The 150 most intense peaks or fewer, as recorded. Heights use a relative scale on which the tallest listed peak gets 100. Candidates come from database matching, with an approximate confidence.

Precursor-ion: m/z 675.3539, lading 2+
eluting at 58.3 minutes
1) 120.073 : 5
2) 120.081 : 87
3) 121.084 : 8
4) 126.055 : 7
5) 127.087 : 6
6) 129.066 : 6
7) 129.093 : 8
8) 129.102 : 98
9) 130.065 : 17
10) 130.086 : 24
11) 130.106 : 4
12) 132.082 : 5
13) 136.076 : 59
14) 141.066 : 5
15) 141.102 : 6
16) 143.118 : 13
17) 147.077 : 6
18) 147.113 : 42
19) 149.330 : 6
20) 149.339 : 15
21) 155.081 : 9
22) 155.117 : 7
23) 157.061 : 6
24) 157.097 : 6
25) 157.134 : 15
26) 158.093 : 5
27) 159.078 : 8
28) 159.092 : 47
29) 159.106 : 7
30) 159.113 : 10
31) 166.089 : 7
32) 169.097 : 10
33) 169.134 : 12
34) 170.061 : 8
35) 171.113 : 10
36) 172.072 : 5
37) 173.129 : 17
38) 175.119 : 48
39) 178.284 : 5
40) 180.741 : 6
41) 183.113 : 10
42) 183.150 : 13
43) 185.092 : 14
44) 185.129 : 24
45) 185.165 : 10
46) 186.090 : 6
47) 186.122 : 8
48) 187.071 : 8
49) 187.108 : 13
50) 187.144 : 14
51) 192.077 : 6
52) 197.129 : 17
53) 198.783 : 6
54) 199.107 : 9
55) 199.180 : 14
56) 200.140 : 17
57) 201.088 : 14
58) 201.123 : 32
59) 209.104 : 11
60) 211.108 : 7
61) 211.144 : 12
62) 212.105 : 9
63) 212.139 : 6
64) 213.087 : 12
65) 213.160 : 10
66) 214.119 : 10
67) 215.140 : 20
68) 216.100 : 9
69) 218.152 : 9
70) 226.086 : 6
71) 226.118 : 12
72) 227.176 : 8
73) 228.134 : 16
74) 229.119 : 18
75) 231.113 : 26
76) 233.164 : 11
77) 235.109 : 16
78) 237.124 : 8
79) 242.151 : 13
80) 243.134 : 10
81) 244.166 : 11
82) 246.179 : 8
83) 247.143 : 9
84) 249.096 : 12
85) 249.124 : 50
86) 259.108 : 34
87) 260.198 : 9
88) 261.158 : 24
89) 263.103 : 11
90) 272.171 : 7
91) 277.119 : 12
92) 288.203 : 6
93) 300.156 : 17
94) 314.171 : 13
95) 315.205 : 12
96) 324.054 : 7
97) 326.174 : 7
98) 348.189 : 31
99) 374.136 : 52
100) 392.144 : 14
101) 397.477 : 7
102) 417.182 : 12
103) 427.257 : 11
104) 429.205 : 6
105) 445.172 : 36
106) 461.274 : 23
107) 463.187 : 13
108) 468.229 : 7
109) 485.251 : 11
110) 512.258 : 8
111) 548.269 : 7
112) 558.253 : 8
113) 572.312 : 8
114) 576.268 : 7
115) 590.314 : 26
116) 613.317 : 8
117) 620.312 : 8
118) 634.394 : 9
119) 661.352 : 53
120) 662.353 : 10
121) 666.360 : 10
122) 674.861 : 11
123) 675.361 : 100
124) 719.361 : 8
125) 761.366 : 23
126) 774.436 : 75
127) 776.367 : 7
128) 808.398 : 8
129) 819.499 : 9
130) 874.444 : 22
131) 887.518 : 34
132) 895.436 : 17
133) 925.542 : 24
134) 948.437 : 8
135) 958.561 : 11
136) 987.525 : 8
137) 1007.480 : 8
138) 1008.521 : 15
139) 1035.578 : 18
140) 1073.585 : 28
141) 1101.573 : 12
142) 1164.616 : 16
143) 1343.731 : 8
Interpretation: EFDALLAELSNK, probability 99%
Elemental formula: C60H96N14O21 | Calculated monoisotopic mass: 1348.6874 Da | Intensity explained: 38% | Measured neutral mass: 1348.693 Da
Fragment annotation:
mz,ion
147.113,y_1
261.158,y_2
348.189,y_3
461.274,y_4
590.314,y_5
661.352,y_6
774.436,y_7
887.518,y_8
958.561,y_9
1073.585,y_10
277.119,b_2
392.144,b_3
463.187,b_4
576.268,b_5
129.102,y_1-18
130.086,y_1-17
572.312,y_5-18
259.108,b_2-18
374.136,b_3-18
445.172,b_4-18
558.253,b_5-18
249.124,a_2
548.269,a_5
300.156,DAL internal
314.171,LAE internal
427.257,LLAE internal
120.081,F immonium
121.084,F immonium iso1
130.106,y_1-18 iso1
662.353,y_6 iso1

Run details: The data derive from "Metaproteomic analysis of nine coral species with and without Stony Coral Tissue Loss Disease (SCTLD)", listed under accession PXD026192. The sample: organism: Pseudodiploria strigosa; material: coral nubbin (tissue with skeleton). The protein sample was treated with trypsin for digestion. The spectra were recorded on Orbitrap Fusion Lumos.